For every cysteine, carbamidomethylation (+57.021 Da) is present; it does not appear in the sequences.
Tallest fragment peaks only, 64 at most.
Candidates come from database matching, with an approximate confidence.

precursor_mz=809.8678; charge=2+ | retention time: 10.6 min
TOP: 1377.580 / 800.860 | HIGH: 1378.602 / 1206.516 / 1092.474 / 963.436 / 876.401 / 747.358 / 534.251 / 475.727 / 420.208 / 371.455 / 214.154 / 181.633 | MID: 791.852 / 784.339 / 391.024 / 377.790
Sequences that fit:
1. QIGNNESENVNSGEK [very high, 99%]
Modifications: none; Elemental formula: C63H103N21O29; Precursor error: -1.2 ppm; Bonds covered: 8 of 14; Protein: Myosin tail region-interacting protein MTI1 (BBC1, P47068); Location: 572-586; Measured neutral mass: 1617.721 Da
Peak labels: 420.21 = y4 | 534.25 = y5 | 747.36 = y7 | 876.40 = y8 | 963.44 = y9 | 1092.47 = y10 | 1206.52 = y11 | 1377.58 = y13 | 214.15 = a2 | 800.86 = precursor-H2O^2

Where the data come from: The sample was sourced from Saccharomyces cerevisiae. Sample conditions: strain: BY4741; material: isolated vacuoles; genotype: vps35 deletion; time: stationary phase. The peptides result from digestion with trypsin. Which instrument and fragmentation? Orbitrap Eclipse and HCD.